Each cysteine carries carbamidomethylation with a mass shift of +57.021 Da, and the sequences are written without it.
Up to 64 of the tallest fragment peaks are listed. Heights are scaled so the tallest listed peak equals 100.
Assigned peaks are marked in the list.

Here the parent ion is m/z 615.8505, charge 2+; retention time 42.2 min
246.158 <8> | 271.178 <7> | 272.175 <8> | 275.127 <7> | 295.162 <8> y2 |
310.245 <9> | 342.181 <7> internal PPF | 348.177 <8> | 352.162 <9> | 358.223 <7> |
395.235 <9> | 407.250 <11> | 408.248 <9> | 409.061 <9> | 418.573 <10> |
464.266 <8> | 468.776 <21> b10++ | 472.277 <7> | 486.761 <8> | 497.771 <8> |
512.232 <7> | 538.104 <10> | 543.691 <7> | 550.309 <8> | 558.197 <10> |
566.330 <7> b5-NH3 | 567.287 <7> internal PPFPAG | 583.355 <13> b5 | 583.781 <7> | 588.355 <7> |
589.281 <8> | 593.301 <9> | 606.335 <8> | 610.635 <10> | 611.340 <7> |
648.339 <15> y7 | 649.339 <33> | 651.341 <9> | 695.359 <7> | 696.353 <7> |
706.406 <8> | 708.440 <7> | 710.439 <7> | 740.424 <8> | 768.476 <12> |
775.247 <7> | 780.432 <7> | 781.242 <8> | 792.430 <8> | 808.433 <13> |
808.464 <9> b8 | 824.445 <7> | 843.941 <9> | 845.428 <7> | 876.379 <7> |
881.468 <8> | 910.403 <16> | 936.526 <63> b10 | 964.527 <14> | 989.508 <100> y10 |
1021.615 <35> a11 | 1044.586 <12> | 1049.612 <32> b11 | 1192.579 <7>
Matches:
* LKPPFPAGAGLY [about even, 55%]
Precursor neutral mass: 1229.686 Da

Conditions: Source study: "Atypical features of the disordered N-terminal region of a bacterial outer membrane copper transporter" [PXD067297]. Material from Caulobacter vibrioides NA1000 was analysed. Conditions of this sample: strain: NA1000; medium: PYE. Enzyme used for proteolysis: trypsin. Instrument | timsTOF Pro.